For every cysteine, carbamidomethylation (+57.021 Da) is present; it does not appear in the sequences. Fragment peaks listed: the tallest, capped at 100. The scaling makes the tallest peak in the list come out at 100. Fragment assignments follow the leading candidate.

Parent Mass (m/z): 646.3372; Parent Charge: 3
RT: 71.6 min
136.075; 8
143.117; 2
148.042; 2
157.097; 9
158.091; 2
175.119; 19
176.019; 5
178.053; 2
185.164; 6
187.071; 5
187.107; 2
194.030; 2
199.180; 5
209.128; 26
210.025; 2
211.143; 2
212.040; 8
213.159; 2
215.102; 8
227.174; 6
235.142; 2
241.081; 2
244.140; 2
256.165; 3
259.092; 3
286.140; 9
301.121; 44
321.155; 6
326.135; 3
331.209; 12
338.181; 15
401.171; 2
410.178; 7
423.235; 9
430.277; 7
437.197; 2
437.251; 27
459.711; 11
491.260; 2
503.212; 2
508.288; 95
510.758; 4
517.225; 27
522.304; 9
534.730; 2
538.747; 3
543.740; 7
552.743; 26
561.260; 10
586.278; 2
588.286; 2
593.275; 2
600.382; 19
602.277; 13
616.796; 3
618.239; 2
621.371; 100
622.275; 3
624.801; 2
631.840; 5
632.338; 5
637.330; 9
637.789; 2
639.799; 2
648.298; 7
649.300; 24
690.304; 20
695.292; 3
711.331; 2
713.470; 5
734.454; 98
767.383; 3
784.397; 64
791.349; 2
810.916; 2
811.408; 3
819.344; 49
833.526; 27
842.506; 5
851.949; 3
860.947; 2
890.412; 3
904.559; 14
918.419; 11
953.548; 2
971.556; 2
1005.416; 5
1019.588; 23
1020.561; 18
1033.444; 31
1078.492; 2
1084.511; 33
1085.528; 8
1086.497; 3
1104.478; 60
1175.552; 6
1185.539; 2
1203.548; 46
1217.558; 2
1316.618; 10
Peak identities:
  175.12 y1+
  338.18 y2+
  437.25 y3+
  508.29 y4+
  621.37 y5+
  734.45 y6+
  833.53 y7+
  904.56 y8+
  1019.59 y9+
  244.14 b2+
  561.26 b5+
  690.30 b6+
  819.34 b7+
  410.18 b7++
  918.42 b8+
  459.71 b8++
  1033.44 b9+
  517.23 b9++
  1104.48 b10+
  552.74 b10++
  1203.55 b11+
  602.28 b11++
  158.09 y1-NH3+
  321.16 y2-NH3+
  491.26 y4-NH3+
  401.17 b7-H2O++
  543.74 b10-H2O++
  1185.54 b11-H2O+
  593.28 b11-H2O++
  791.35 a7+
  1175.55 a11+
  185.16 int. VI-CO
  187.07 int. DA
  187.11 int. VD-CO
  199.18 int. IL-CO
  213.16 int. VI
  215.10 int. VD
  227.17 int. IL
  241.08 int. EE-H2O
  259.09 int. EE
  286.14 int. VDA
  136.08 imm. Y
Best candidate: SRSTEEEVDAVILAVYR - 99%
Mods: none
Chemical formula: C83H137N23O30
Monoisotopic mass: 1935.9902 Da
Mass error: -0.2 ppm
Share of listed intensity explained: 66%
Bond coverage: 13 of 16
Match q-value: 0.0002
From protein: Phycobilisome 32.1 kDa linker polypeptide, phycocyanin-associated, rod 2 (cpcC2, P73204)
Observed mass: 1935.990 Da
Order not fixed by the main ion series: S1-R2, S3-E5

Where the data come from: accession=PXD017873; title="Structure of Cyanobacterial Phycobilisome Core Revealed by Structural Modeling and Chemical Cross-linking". Sample organism: Synechocystis sp. PCC 6803 substr. GT-S. Enzyme: trypsin. These spectra were measured on Q Exactive HF.